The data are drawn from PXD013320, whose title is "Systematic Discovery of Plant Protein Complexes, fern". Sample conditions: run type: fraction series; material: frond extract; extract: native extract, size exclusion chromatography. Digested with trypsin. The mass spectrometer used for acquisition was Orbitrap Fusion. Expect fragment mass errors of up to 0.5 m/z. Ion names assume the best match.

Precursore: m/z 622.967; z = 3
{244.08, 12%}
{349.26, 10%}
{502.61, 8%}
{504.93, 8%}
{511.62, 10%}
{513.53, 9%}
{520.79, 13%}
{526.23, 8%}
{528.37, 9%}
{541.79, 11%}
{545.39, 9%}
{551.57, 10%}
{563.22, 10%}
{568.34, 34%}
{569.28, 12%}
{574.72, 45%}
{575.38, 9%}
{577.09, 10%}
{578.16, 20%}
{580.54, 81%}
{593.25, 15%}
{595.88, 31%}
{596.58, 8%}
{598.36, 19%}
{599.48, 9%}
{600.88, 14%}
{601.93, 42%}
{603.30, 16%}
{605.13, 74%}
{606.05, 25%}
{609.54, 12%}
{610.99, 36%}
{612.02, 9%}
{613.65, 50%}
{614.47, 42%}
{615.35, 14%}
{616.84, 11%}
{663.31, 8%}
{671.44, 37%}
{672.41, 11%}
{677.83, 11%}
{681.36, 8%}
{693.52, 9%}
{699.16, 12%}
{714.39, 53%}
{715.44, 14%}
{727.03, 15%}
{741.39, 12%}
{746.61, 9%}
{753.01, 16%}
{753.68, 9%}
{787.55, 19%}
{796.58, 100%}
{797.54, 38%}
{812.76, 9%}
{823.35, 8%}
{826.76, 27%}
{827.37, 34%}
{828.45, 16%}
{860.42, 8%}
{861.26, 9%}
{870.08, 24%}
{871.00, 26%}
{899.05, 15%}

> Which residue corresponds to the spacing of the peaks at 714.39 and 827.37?
Here the gap is 112.98, a match for leucine or isoleucine (L/I) with its residue mass of 113.08.

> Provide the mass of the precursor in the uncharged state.
Evaluating 3 × (m/z − 1.00728) gives 1865.879 Da.

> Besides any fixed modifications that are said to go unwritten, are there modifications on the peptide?
Yes. Modification list: oxidation on M3.

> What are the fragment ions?
244.08 is y2, 528.37 is y5, 714.39 is y6, 827.37 is y7, 671.44 is y11^2+, 753.01 is y12^2+, 502.61 is y12^3+, 796.58 is y13^2+, 870.08 is y14^2+, 580.54 is y14^3+, 526.23 is b5, 568.34 is b10-H2O^2+, 715.44 is y6 iso1, 828.45 is y7 iso1

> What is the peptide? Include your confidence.
1. AGM[Oxidation]SYFHETIWNGLPK, secure, 99%

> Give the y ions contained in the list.
y2, y5, y6, y7, y11, y12, y13 and y14.

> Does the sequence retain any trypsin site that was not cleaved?
There are none.

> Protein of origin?
phosphoenolpyruvate carboxylase (KP509_37G026100, A0A8T2Q6K2), residues 251 to 266 (not unique: other genes encoding it, 2).

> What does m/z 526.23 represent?
m/z 526.23, ion b5, the first 5 residues (AGMSY), charge 1+.